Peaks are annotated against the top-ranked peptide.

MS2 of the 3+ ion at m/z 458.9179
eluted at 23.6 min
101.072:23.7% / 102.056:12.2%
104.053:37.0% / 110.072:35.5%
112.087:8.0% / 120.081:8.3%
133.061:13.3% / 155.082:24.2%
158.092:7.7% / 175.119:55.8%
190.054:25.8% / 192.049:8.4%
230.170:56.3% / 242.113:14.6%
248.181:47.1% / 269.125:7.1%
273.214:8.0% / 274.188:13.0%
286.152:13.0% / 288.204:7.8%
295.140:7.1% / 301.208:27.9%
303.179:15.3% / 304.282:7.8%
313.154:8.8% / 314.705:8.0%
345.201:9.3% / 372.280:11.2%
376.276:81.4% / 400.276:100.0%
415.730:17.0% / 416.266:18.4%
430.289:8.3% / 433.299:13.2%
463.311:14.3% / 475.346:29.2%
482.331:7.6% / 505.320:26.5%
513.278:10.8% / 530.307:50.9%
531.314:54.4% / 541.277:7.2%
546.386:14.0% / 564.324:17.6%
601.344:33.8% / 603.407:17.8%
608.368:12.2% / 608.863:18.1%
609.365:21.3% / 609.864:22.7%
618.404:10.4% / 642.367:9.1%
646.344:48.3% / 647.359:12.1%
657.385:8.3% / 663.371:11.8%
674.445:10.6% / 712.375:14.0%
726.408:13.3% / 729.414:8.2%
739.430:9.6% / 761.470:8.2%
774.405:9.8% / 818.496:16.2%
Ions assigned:
  175.119 y(1) +R
  303.179 y(2) +Q
  416.266 y(3) +L
  530.307 y(4) +N
  601.344 y(5) +A
  729.414 y(6) +Q
  301.208 b(1) +[+229.1629]-A
  400.276 b(2) +V
  531.314 b(3) +M
  646.344 b(4) +D
  774.405 b(5) +Q
  158.092 y(1)-NH3
  286.152 y(2)-NH3
  513.278 y(4)-NH3
  712.375 y(6)-NH3
  273.214 a(1)
  372.280 a(2)
  101.072 imm Q
  104.053 imm M
  112.087 imm R-NH3
  230.170 intact tag
Likeliest peptide: [+229.1629]-AVMDQANLQR [confident]
PTMs: a TMT 6/10/11-plex tag on the N-terminus
Matched intensity: 47%
Bond coverage: 9 of 9
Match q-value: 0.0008
Organism: Rattus norvegicus
Neutral mass: 1373.732 Da
Residues whose order the peaks leave open: none

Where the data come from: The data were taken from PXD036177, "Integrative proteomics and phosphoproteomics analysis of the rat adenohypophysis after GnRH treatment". Sample from Rattus norvegicus. The enzyme used for digestion was trypsin. MS2 spectra: HCD, acquired on Q Exactive HF.